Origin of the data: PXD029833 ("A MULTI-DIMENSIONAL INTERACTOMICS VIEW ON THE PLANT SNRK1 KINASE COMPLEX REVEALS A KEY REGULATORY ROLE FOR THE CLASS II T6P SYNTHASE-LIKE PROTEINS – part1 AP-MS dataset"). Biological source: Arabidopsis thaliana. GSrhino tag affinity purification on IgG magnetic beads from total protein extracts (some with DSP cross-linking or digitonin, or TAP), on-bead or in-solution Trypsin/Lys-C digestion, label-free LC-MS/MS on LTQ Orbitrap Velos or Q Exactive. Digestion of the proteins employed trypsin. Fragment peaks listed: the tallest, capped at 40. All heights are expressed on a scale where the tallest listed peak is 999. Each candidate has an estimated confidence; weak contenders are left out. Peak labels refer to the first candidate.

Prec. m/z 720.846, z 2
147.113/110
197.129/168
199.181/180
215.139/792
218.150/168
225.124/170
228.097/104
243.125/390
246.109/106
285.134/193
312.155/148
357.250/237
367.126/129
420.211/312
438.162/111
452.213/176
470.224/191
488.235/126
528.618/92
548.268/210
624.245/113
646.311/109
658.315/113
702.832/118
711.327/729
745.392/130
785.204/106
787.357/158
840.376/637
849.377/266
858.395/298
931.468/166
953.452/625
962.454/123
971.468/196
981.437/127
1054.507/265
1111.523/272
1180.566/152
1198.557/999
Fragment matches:
147.113,y1 +K
218.150,y2 +A
420.211,y4 +SD
548.268,y5 +Q
711.327,y6 +Y
840.376,y7 +E
953.452,y8 +L
1054.507,y9 +T
1111.523,y10 +G
1198.557,y11 +S
488.235,b5
1180.566,y11-H2O
225.124,b2-H2O
312.155,b3-H2O
470.224,b5-H2O
215.139,a2
228.097,internal-SGT-H2O
246.109,internal-SGT
Match: ELSGTLEYQSDAK
Conf.: 99%
PTMs: none
Formula: C61H97N15O25
Calculated monoisotopic mass: 1439.6780 Da
Share of listed intensity explained: 62%
Neutral mass: 1439.677 Da